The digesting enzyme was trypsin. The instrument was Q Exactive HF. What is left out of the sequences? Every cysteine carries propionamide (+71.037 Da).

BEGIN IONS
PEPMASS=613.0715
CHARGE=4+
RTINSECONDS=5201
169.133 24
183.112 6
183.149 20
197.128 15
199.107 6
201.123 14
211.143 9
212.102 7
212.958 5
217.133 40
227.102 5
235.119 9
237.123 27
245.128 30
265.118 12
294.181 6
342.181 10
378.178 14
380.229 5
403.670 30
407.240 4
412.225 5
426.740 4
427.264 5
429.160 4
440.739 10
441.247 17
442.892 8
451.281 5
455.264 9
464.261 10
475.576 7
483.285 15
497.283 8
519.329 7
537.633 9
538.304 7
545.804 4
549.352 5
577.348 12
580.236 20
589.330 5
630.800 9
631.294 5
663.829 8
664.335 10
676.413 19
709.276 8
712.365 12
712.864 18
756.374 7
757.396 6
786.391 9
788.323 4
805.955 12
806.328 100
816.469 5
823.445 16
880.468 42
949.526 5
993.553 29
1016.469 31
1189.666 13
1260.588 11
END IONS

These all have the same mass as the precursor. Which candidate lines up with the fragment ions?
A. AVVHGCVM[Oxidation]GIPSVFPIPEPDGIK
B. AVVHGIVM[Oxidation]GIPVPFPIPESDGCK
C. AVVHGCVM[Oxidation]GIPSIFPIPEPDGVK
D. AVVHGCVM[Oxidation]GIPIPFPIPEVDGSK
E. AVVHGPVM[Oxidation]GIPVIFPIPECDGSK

B = AVVHGIVM[Oxidation]GIPVPFPIPESDGCK. b and y ions that find a matching peak: 2 for A, 20 for B, 2 for C, 2 for D and 7 for E.

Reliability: 0.99
Ions assigned:
- 378.178: y3
- 580.236: y5
- 709.276: y6
- 806.328: y7
- 403.670: y7++
- 1016.469: y9
- 1260.588: y11
- 630.800: y11++
- 407.240: b4
- 464.261: b5
- 577.348: b6
- 676.413: b7
- 823.445: b8
- 412.225: b8++
- 880.468: b9
- 440.739: b9++
- 993.553: b10
- 497.283: b10++
- 545.804: b11++
- 1189.666: b12
- 788.323: y7-H2O
- 816.469: b9-CH4SO
- 549.352: a6
- 169.133: PV-CO internal
- 183.149: IP-CO internal
- 197.128: PV internal
- 199.107: PE-CO internal
- 211.143: IP internal
- 217.133: PF-CO internal
- 227.102: PE internal
- 245.128: PF internal
- 294.181: PVP internal
- 342.181: PFP internal
- 429.160: PESD internal
- 441.247: PVPF internal
- 455.264: PFPI internal
- 538.304: PVPFP internal